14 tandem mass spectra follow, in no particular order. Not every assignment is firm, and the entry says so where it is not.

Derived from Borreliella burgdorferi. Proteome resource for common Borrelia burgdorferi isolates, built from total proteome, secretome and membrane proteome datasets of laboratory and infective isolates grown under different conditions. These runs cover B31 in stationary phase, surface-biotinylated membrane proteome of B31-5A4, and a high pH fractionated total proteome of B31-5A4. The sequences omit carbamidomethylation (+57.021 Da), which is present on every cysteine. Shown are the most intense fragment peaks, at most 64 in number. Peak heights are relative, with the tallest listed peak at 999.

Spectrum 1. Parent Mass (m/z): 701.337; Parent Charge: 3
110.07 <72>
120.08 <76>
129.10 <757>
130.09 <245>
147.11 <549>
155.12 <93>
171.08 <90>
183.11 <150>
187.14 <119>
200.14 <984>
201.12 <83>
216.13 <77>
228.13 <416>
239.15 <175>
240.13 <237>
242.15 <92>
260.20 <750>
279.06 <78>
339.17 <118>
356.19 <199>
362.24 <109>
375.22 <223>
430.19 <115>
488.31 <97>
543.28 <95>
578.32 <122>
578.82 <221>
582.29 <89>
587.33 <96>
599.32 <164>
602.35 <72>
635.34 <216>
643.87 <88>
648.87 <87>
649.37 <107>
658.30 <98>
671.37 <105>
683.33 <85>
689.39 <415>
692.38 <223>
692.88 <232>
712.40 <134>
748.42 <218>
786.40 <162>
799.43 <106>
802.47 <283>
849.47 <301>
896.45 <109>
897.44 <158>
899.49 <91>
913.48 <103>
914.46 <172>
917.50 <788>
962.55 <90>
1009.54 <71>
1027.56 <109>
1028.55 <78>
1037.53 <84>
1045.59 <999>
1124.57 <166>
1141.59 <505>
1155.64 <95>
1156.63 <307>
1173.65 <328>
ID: no reliable match

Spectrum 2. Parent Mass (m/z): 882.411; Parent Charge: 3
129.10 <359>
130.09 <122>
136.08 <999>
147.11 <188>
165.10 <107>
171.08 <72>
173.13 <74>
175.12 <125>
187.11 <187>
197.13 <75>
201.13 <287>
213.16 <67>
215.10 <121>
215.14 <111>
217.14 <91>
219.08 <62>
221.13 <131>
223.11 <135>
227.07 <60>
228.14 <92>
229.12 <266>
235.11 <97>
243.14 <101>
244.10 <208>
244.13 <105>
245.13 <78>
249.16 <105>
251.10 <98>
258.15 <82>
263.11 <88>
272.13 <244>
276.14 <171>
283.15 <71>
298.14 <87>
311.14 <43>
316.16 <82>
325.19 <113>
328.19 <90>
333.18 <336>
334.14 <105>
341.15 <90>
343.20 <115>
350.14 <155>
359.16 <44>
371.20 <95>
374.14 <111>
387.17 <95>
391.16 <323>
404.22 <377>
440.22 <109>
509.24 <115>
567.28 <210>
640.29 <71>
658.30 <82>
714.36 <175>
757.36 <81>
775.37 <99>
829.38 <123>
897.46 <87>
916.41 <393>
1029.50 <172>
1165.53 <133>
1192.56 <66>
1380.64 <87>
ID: VN(deam)GVSMSVFQDVTSYISDFYAGEK selected as M+1
Assignment confidence: 95%
Residues the ladder does not order: V1-N2, S5-V8, F9-D11, T13-S14, G22-E23
Labelled peaks:
147.11 → y1
333.18 → y3
404.22 → y4
567.28 → y5
714.36 → y6
829.38 → y7
916.41 → y8
1029.50 → y9
1192.56 → y10
1380.64 → y12
215.10 → b2
272.13 → b3
371.20 → b4
775.37 → b8
1165.53 → b11
129.10 → y1-H2O
130.09 → y1-NH3
258.15 → y2-H2O
316.16 → y3-NH3
440.22 → b5-H2O
658.30 → b7-H2O
757.36 → b8-H2O
187.11 → a2
244.13 → a3
343.20 → a4
173.13 → VT-CO internal
201.13 → VT internal
219.08 → SM internal
223.11 → SY-CO internal
235.11 → YA internal
244.10 → QD internal
251.10 → SY internal
263.11 → DF internal
276.14 → FQ internal
283.15 → FY-CO internal
311.14 → FY internal
350.14 → SDF internal
359.16 → N(deam)GVS internal
391.16 → FQD internal
136.08 → imm(Y)

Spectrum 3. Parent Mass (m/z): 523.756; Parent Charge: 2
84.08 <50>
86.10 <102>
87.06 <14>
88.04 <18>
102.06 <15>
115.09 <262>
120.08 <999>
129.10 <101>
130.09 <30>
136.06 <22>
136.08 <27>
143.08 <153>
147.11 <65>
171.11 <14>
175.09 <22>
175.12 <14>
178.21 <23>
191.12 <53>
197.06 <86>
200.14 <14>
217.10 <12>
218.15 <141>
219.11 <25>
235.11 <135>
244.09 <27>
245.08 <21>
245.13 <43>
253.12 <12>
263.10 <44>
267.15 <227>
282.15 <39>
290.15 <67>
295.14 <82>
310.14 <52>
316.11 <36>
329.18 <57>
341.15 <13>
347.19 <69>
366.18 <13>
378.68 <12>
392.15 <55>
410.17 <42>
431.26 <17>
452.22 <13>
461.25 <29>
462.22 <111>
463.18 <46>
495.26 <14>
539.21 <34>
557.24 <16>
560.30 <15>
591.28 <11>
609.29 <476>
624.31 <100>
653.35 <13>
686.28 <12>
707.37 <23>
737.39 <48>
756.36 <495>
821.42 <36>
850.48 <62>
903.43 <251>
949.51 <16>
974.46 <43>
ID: AAFFFN(deam)EAK selected as M+1
Assignment confidence: 99%
Residues the ladder does not order: none
Labelled peaks:
147.11 → y1
218.15 → y2
347.19 → y3
462.22 → y4
609.29 → y5
756.36 → y6
378.68 → y6++
903.43 → y7
452.22 → y7++
974.46 → y8
143.08 → b2
290.15 → b3
129.10 → y1-H2O
130.09 → y1-NH3
200.14 → y2-H2O
329.18 → y3-H2O
591.28 → y5-H2O
115.09 → a2
191.12 → AF-CO internal
219.11 → AF internal
235.11 → FN(deam)-CO internal
245.08 → N(deam)E internal
263.10 → FN(deam) internal
267.15 → FF-CO internal
295.14 → FF internal
316.11 → N(deam)EA internal
366.18 → AFF internal
392.15 → FN(deam)E internal
410.17 → FFN(deam) internal
463.18 → FN(deam)EA internal
539.21 → FFN(deam)E internal
557.24 → FFFN(deam) internal
84.08 → imm(K-NH3)
102.06 → imm(E)
120.08 → imm(F)

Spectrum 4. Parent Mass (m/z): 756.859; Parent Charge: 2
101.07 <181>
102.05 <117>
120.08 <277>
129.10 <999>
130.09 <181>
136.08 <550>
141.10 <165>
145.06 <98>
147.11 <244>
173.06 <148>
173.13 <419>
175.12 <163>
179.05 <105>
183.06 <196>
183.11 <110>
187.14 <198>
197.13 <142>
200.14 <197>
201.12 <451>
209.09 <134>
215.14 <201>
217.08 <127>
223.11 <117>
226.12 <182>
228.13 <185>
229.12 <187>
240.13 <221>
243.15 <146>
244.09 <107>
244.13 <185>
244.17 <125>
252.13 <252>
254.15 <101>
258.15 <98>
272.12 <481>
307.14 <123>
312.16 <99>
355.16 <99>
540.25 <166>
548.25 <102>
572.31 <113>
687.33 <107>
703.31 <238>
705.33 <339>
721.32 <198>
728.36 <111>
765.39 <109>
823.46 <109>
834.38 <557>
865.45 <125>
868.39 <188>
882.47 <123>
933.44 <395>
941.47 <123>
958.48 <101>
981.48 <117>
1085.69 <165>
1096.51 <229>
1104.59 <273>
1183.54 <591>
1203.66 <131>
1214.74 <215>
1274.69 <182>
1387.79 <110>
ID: none found

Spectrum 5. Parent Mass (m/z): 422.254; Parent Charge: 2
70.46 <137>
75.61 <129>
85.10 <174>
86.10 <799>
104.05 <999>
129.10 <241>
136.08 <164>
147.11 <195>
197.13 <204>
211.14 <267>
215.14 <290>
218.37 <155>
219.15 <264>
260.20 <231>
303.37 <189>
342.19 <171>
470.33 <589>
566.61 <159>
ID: unassigned

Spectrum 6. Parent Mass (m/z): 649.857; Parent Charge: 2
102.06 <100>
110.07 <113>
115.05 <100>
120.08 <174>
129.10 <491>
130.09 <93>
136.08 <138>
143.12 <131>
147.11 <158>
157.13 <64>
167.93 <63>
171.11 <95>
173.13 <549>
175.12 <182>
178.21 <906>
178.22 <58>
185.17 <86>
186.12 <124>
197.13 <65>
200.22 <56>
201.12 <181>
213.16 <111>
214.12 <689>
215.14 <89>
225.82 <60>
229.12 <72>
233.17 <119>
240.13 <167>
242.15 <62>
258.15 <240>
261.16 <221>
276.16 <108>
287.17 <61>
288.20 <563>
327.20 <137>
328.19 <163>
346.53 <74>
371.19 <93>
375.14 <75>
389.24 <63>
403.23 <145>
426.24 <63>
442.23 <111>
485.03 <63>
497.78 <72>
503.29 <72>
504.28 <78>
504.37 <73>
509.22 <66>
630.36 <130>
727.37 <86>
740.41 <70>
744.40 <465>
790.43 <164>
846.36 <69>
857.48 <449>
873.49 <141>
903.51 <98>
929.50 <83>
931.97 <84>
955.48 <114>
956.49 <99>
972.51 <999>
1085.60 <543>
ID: (ac)-AVLDLNNIDLR selected as M+1
Assignment confidence: 90%
Residues the ladder does not order: A1-V2, N7-I8
Labelled peaks:
175.12 → y1
288.20 → y2
403.23 → y3
630.36 → y5
744.40 → y6
857.48 → y7
972.51 → y8
1085.60 → y9
727.37 → y6-NH3
955.48 → y8-NH3
328.19 → VLD internal
956.49 → y8-NH3 M+1

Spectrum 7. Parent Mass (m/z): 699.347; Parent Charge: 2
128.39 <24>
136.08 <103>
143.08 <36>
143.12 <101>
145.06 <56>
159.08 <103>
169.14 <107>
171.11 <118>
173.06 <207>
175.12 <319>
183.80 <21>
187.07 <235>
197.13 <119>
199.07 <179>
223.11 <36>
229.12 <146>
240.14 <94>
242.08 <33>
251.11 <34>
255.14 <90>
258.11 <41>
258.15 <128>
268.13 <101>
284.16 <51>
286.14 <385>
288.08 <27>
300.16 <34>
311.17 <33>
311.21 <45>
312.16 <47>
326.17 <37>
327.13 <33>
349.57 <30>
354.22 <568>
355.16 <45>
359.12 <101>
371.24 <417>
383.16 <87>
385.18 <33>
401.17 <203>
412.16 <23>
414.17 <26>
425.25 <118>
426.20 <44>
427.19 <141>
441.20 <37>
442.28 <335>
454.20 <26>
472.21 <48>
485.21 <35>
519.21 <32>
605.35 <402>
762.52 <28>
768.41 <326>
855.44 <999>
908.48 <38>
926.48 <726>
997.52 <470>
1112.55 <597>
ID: no reliable match

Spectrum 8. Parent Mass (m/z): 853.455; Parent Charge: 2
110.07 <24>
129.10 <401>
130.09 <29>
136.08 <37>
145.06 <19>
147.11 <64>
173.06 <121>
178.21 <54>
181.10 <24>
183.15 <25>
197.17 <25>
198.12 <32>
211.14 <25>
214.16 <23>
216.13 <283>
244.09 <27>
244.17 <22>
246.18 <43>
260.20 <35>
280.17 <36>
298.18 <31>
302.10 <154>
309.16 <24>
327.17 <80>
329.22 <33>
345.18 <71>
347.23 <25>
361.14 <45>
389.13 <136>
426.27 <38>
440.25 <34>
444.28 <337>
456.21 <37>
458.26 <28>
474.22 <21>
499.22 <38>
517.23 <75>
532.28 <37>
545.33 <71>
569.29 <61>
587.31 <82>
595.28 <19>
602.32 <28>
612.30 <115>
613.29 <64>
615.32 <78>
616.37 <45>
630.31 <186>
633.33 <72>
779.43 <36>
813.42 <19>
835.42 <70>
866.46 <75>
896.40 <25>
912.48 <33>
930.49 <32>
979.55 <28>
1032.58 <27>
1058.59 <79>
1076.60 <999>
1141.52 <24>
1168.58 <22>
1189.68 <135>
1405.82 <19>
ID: (ac)-EESKIPLSYATPTVK selected as M+1
Assignment confidence: 99%
Residues the ladder does not order: E1-K4
Labelled peaks:
147.11 → y1
246.18 → y2
347.23 → y3
444.28 → y4
545.33 → y5
616.37 → y6
779.43 → y7
866.46 → y8
979.55 → y9
1076.60 → y10
1189.68 → y11
129.10 → y1-H2O
130.09 → y1-NH3
329.22 → y3-H2O
426.27 → y4-H2O
1058.59 → y10-H2O
183.15 → IP-CO internal
198.12 → SK-H2O internal
211.14 → IP internal
216.13 → SK internal
280.17 → PLS-H2O internal
298.18 → PLS internal
327.17 → ESK-H2O internal
345.18 → ESK internal
458.26 → ESKI internal
532.28 → PLSYA internal
633.33 → PLSYAT internal
136.08 → imm(Y)

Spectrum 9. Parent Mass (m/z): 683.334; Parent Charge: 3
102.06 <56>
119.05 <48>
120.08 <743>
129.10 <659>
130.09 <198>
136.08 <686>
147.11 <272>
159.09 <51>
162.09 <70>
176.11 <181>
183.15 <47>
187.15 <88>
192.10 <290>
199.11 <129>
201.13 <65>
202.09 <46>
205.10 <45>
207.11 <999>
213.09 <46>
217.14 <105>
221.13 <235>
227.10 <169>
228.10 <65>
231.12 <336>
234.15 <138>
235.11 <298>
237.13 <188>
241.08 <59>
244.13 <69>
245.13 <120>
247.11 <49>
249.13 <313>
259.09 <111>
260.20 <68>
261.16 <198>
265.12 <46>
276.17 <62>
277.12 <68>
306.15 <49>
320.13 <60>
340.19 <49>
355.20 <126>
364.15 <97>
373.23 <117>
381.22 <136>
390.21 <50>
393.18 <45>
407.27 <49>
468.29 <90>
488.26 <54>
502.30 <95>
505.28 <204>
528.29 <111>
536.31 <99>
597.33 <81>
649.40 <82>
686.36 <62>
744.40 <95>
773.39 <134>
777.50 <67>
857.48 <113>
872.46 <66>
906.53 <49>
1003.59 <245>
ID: not identified

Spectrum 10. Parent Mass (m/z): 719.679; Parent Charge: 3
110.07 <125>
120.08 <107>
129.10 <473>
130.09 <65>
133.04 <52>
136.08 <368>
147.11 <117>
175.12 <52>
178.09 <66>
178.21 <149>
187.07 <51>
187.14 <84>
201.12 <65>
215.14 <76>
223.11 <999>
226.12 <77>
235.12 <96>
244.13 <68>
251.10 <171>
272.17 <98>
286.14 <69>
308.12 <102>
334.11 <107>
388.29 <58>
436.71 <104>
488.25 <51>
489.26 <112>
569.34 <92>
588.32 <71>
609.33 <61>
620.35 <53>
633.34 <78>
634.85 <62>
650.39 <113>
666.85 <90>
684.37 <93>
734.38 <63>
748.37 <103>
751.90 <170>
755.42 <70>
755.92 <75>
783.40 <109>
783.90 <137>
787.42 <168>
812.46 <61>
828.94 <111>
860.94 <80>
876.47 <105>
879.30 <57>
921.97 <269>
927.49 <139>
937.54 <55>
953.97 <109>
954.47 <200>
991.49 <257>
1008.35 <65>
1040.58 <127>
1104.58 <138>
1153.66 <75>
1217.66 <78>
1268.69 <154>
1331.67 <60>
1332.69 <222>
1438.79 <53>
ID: SYGEM(ox)AGIDLIDKDM(ox)TLPR
Assignment confidence: 99%
Residues the ladder does not order: S1-Y2, G7-I8, M15-L17
Labelled peaks:
175.12 → y1
272.17 → y2
633.34 → y5
748.37 → y6
876.47 → y7
991.49 → y8
1104.58 → y9
1217.66 → y10
609.33 → y10++
1332.69 → y11
666.85 → y11++
751.90 → y13++
787.42 → y14++
860.94 → y15++
953.97 → y17++
251.10 → b2
308.12 → b3
569.34 → y5-CH4SO
684.37 → y6-CH4SO
812.46 → y7-CH4SO
927.49 → y8-CH4SO
1040.58 → y9-CH4SO
1153.66 → y10-CH4SO
1268.69 → y11-CH4SO
634.85 → y11-CH4SO++
1438.79 → y13-CH4SO
755.42 → y14-CH4SO++
828.94 → y15-CH4SO++
921.97 → y17-CH4SO++
223.11 → a2
187.07 → GE internal
187.14 → TL-CO internal
215.14 → TL internal
244.13 → DK internal
286.14 → GID internal
334.11 → GEM(ox) internal
136.08 → imm(Y)
755.92 → y14-CH4SO++ M+1
954.47 → y17++ M+1

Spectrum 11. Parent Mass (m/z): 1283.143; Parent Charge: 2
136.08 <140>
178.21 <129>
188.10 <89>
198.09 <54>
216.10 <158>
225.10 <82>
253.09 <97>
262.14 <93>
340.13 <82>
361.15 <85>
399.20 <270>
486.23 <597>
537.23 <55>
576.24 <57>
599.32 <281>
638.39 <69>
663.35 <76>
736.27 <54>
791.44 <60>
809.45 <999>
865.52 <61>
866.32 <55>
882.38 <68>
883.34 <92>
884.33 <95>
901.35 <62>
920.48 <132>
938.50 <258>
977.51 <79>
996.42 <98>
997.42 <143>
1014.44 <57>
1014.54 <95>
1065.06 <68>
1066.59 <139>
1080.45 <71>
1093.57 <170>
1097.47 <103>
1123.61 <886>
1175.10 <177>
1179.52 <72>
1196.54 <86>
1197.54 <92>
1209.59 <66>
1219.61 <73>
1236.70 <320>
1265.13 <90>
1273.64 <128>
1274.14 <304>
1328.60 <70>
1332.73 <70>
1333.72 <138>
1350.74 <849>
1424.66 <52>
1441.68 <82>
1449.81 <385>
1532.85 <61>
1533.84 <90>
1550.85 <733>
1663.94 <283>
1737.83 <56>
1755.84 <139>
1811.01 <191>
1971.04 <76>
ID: NTYGTGCFLTVNIGKEPIISHDK selected as M+1
Assignment confidence: 99%
Residues the ladder does not order: N1-T2, P17-I18
Labelled peaks:
262.14 → y2
399.20 → y3
486.23 → y4
599.32 → y5
809.45 → y7
938.50 → y8
1066.59 → y9
1123.61 → y10
1236.70 → y11
1350.74 → y12
1449.81 → y13
1550.85 → y14
1663.94 → y15
1811.01 → y16
1971.04 → y17
1014.54 → y18++
1065.06 → y19++
1093.57 → y20++
1175.10 → y21++
216.10 → b2
537.23 → b5
901.35 → b8
1014.44 → b9
1328.60 → b12
1441.68 → b13
1755.84 → b16
1209.59 → b22++
791.44 → y7-H2O
920.48 → y8-H2O
1332.73 → y12-H2O
1333.72 → y12-NH3
1532.85 → y14-H2O
1533.84 → y14-NH3
977.51 → y17-NH3++
198.09 → b2-H2O
361.15 → b3-H2O
576.24 → b6-H2O
736.27 → b7-H2O
883.34 → b8-H2O
884.33 → b8-NH3
996.42 → b9-H2O
997.42 → b9-NH3
1097.47 → b10-H2O
1196.54 → b11-H2O
1424.66 → b13-NH3
1737.83 → b16-H2O
188.10 → a2
1273.64 → precursor-H2O++
1274.14 → precursor-NH3++
225.10 → SH internal
253.09 → HD internal
340.13 → SHD internal
663.35 → PIISHD internal
136.08 → imm(Y)
1197.54 → b11-H2O M+1

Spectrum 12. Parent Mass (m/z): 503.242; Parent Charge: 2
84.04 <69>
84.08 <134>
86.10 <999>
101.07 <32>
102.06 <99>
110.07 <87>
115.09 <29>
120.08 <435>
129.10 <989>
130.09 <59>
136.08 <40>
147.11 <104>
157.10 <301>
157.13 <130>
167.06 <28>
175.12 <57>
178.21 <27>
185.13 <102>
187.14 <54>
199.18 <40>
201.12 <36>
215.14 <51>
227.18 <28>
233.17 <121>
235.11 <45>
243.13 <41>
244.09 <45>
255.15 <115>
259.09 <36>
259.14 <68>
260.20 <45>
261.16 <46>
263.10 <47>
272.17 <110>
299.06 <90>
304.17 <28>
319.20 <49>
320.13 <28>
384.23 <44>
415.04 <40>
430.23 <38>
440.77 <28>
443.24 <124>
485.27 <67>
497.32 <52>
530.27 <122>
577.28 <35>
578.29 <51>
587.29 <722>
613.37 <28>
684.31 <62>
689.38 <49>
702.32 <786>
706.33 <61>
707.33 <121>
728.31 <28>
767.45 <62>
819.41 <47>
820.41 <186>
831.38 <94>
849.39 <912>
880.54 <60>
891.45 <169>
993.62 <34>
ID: (ac)-IFDGSGNPR selected as M+1
Assignment confidence: 90%
Residues the ladder does not order: G6-N7
Labelled peaks:
175.12 → y1
272.17 → y2
443.24 → y4
530.27 → y5
587.29 → y6
702.32 → y7
849.39 → y8
255.15 → y2-NH3
684.31 → y7-H2O
831.38 → y8-H2O
235.11 → FD-CO internal
263.10 → FD internal
320.13 → FDG internal
86.10 → imm(L/I)
120.08 → imm(F)

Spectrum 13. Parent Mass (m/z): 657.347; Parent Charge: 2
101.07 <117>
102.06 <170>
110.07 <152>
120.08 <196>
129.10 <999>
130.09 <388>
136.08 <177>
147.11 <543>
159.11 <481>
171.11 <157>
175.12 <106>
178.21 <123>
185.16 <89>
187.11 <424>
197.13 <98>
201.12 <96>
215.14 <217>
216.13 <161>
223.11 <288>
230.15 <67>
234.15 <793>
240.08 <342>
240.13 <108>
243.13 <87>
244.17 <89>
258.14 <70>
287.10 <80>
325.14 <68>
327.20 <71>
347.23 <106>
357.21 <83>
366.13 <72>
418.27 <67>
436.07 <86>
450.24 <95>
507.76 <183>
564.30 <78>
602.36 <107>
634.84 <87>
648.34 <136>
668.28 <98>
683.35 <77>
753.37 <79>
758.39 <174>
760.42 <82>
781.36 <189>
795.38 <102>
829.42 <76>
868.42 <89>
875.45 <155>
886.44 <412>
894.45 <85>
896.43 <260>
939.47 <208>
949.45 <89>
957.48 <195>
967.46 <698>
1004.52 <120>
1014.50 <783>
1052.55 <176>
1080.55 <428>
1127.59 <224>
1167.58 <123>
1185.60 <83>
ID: unidentified

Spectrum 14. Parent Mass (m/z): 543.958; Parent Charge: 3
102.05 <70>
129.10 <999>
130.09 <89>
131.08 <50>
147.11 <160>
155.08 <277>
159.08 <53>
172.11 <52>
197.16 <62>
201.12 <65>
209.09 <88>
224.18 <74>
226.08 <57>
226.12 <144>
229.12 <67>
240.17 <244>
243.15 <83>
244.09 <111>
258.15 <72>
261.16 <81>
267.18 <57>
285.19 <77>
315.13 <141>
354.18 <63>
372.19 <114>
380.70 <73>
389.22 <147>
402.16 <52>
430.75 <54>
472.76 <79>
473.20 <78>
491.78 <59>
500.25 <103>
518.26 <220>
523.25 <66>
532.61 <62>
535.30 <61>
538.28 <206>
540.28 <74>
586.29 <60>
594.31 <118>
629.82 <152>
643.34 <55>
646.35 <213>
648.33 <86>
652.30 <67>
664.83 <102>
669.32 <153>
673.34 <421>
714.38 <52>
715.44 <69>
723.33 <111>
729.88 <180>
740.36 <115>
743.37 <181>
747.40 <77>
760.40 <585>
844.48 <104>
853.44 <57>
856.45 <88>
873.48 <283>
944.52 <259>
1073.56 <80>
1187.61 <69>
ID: none found